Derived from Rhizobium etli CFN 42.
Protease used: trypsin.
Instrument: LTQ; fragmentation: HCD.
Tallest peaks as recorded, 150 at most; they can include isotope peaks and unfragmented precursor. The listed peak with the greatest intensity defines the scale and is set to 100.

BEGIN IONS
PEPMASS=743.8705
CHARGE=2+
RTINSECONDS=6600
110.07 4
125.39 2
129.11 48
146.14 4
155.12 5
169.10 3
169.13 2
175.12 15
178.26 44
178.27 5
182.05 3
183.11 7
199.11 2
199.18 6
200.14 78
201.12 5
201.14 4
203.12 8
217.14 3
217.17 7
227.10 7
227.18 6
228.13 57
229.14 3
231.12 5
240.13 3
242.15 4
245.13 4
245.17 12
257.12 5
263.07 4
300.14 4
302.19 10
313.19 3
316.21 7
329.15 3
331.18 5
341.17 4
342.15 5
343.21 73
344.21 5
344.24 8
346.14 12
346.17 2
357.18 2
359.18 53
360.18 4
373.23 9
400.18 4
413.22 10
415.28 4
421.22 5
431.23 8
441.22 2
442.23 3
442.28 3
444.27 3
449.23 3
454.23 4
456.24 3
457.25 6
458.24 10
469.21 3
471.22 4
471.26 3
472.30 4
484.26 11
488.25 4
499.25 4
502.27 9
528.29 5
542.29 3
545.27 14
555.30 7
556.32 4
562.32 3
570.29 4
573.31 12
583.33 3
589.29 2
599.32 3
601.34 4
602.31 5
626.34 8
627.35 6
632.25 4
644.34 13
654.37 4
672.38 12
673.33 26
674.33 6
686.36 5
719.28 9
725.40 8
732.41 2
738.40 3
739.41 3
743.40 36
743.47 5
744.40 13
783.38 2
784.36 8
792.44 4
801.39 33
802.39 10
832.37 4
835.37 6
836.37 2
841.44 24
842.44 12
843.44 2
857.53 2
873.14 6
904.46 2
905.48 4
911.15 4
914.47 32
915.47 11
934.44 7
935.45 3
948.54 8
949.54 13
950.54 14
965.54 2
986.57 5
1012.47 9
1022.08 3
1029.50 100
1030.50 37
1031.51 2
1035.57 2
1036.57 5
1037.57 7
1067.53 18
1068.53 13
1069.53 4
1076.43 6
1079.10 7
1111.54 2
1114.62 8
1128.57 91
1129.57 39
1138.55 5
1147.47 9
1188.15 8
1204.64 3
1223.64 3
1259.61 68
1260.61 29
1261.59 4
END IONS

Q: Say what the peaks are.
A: 175.12 y1, 343.21 y3, 545.27 y5, 673.33 y6, 801.39 y7, 914.47 y8, 1128.57 y10, 1259.61 y11, 228.13 b2, 359.18 b3, 458.24 b4, 686.36 b6, 1029.50 b9, 783.38 y7-H2O, 784.36 y7-NH3, 449.23 y8-NH3^2+, 1111.54 y10-NH3, 341.17 b3-H2O, 342.15 b3-NH3, 441.22 b4-NH3, 1012.47 b9-NH3, 200.14 a2, 331.18 a3, 169.10 PA internal, 203.12 MV-CO internal, 217.14 LM-CO internal, 231.12 MV internal, 242.15 LQ internal, 245.13 LM internal, 257.12 QQ internal, 346.14 MVD internal, 357.18 DLQ internal, 456.24 VDLQ internal, 201.14 a2 M+1, 229.14 b2 M+1, 344.21 y3 M+1, 360.18 b3 M+1, 674.33 y6 M+1, 802.39 y7 M+1, 915.47 y8 M+1, 1030.50 b9 M+1, 1031.51 b9 M+2, 1129.57 y10 M+1, 1260.61 y11 M+1

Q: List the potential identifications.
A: NLMVDLQQSDPAR (confident)

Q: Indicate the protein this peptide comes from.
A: Hypothetical conserved protein (RHE_CH03880, Q2K3G0), residues 56 to 68.

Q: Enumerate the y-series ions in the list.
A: y1, y3, y5, y6, y7, y8, y10 and y11.

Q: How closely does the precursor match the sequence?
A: Error in ppm: +1.3 (calculated m/z 743.8696).